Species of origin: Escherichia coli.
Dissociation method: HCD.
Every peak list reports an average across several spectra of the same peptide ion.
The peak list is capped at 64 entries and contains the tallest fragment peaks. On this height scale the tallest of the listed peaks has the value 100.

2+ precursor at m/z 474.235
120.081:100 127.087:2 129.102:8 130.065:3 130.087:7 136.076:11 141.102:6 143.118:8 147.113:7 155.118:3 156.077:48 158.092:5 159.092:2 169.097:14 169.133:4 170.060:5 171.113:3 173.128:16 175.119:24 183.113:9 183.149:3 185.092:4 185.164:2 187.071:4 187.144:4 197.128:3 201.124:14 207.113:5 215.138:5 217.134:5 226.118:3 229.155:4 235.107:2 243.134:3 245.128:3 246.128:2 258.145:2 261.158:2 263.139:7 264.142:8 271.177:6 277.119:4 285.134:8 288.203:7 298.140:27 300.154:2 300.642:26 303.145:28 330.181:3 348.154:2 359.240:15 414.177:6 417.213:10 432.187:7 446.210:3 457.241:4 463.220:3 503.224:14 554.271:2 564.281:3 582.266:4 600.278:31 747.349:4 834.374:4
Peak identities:
* 156.077 = y1 +H
* 303.145 = y2 +F
* 432.187 = y3 +E
* 503.224 = y4 +A
* 600.278 = y5 +P
* 300.642 = y5++
* 747.349 = y6 +F
* 834.374 = y7 +S
* 201.124 = b2 +IS
* 285.134 = y2-H2O
* 414.177 = y3-H2O
* 582.266 = y5-H2O
* 183.113 = b2-H2O
* 330.181 = b3-H2O
* 173.128 = a2
* 141.102 = int. PA-CO
* 169.097 = int. PA
* 207.113 = int. SF-CO
* 217.134 = int. FP-CO
* 235.107 = int. SF
* 245.128 = int. FP
* 277.119 = int. EF
* 298.140 = int. PAE
* 348.154 = int. AEF
* 120.081 = imm. F
Candidate: ISFPAEFH [confident]
Molecular formula: C46H62N10O12; Theoretical neutral mass: 946.4549 Da; Intensity explained: 66%; Bonds covered: 7 of 7; Source protein: 2-methylcitrate dehydratase (prpD, P77243); Protein's organism: Escherichia coli; Order not fixed by the main ion series: none